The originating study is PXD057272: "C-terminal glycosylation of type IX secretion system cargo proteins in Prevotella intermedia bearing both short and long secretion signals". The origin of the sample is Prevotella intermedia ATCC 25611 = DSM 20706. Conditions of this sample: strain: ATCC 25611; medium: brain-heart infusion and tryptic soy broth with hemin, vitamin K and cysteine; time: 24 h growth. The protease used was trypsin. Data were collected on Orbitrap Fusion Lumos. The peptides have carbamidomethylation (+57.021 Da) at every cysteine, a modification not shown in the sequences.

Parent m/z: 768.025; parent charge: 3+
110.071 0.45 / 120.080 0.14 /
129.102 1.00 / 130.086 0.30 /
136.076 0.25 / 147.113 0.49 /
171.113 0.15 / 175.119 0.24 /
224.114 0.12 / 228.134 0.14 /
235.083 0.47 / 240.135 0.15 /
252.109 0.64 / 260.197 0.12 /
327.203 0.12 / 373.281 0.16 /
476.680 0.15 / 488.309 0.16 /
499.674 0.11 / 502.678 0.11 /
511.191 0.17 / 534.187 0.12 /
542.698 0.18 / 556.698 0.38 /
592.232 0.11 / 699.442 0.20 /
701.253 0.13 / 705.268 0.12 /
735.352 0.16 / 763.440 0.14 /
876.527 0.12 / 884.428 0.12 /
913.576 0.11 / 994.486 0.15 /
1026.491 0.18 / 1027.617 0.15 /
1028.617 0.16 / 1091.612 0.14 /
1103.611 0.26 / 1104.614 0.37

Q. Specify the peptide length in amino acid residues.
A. The peptide is 19 residues long.

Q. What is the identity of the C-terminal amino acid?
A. It is lysine (K).

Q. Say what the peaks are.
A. H immonium = 110.07, F immonium = 120.08, y1-H2O = 129.10, y1-NH3 = 130.09, y1 = 147.11, a2 = 224.11, b2-NH3 = 235.08, b2 = 252.11, y2 = 260.20, y3 = 373.28, b8^2 = 476.68, y4 = 488.31, b9^2 = 556.70, y6-CH4SO = 699.44, b12-NH3^2 = 705.27, y6 = 763.44, y7 = 876.53, y8-CH4SO = 913.58, y9-CH4SO = 1027.62, y9-CH4SO isotope = 1028.62, y9 = 1091.61

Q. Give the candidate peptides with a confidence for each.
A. {"NHGDFHEDCVNTIM[Oxidation]KDLIK": "secure, 99%"}

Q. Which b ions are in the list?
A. b2, b8 and b9.

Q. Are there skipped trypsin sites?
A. missed=1; after K15.